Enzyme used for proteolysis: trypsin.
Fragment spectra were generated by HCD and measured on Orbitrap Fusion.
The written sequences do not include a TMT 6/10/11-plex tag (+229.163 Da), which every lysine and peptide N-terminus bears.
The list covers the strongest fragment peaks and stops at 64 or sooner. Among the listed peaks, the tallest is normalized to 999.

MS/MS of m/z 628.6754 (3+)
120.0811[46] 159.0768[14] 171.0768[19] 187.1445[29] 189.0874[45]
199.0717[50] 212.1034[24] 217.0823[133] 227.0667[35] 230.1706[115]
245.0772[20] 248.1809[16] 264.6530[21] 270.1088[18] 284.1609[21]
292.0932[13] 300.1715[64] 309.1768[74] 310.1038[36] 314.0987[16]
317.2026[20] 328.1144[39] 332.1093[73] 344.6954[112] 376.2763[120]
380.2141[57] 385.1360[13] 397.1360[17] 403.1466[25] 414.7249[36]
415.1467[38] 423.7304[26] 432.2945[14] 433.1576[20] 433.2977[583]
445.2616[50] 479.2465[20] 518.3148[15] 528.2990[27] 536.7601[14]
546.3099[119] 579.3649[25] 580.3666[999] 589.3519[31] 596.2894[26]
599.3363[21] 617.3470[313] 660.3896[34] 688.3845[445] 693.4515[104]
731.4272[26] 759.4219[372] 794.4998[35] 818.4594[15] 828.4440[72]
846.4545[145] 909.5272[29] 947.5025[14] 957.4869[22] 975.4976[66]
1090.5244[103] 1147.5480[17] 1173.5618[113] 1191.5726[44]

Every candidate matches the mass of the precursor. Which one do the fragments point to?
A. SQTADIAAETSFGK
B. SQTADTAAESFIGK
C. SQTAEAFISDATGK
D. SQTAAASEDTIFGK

D, namely SQTAAASEDTIFGK. Count of matched b and y ions: 7 for A, 10 for B, 6 for C and 16 for D.

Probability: 0.99
Fragment annotation: 376.2763 (y1), 433.2977 (y2), 580.3666 (y3), 693.4515 (y4), 794.4998 (y5), 909.5272 (y6), 317.2026 (b1), 445.2616 (b2), 546.3099 (b3), 617.3470 (b4), 688.3845 (b5), 759.4219 (b6), 846.4545 (b7), 975.4976 (b8), 1090.5244 (b9), 1191.5726 (b10), 528.2990 (b3-H2O), 599.3363 (b4-H2O), 828.4440 (b7-H2O), 957.4869 (b8-H2O), 1173.5618 (b10-H2O), 518.3148 (a3), 589.3519 (a4), 660.3896 (a5), 731.4272 (a6), 818.4594 (a7), 947.5025 (a8), 159.0768 (internal-AS), 189.0874 (internal-SE-CO), 199.0717 (internal-SE-H2O), 217.0823 (internal-SE), 227.0667 (internal-ED-H2O), 245.0772 (internal-ED), 314.0987 (internal-SED-H2O), 332.1093 (internal-SED), 403.1466 (internal-ASED), 433.1576 (internal-SEDT), 120.0811 (imm. F), 230.1706 (intact tag)